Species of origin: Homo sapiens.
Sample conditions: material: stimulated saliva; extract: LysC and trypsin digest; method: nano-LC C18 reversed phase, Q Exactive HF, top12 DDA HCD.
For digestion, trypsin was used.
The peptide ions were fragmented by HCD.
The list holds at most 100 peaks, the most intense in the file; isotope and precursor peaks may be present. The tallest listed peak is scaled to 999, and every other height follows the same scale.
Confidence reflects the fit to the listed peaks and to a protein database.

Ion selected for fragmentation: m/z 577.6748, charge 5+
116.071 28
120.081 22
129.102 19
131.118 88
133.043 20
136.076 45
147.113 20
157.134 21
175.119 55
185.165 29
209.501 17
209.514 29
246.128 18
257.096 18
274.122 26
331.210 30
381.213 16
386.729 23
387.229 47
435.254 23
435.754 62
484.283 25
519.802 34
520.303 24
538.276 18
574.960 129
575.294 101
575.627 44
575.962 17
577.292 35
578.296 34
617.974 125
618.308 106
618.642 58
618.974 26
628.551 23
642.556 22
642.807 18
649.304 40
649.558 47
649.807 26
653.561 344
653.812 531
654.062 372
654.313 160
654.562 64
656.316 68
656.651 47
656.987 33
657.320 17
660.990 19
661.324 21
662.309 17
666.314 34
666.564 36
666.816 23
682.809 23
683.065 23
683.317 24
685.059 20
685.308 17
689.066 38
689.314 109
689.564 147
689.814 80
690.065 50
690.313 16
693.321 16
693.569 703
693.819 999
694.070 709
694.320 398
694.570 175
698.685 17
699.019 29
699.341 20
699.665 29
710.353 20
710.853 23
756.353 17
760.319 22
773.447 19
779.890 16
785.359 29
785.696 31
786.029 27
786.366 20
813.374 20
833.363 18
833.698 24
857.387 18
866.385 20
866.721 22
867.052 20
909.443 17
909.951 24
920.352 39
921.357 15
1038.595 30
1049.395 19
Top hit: LC[Carbamidomethyl]TRSGNEDEFRNMVTRC[Carbamidomethyl]NNVGVR
Match confidence: high
Intensity explained: 15%
Bonds covered: 10 of 23
Fragment assignments: 175.119 = y1, 331.210 = y3, 538.276 = y9++, 710.353 = y12++, 574.960 = y14+++, 617.974 = y15+++, 656.316 = y16+++, 756.353 = y19+++, 785.359 = y20+++, 274.122 = b2, 779.890 = y13-NH3++, 246.128 = a2, 120.081 = immonium F, 133.043 = immonium C(cam), 575.294 = y14+++ iso1, 575.627 = y14+++ iso2, 575.962 = y14+++ iso3, 618.308 = y15+++ iso1, 618.642 = y15+++ iso2, 618.974 = y15+++ iso3, 656.651 = y16+++ iso1, 656.987 = y16+++ iso2, 657.320 = y16+++ iso3, 710.853 = y12++ iso1, 785.696 = y20+++ iso1, 786.029 = y20+++ iso2, 786.366 = y20+++ iso3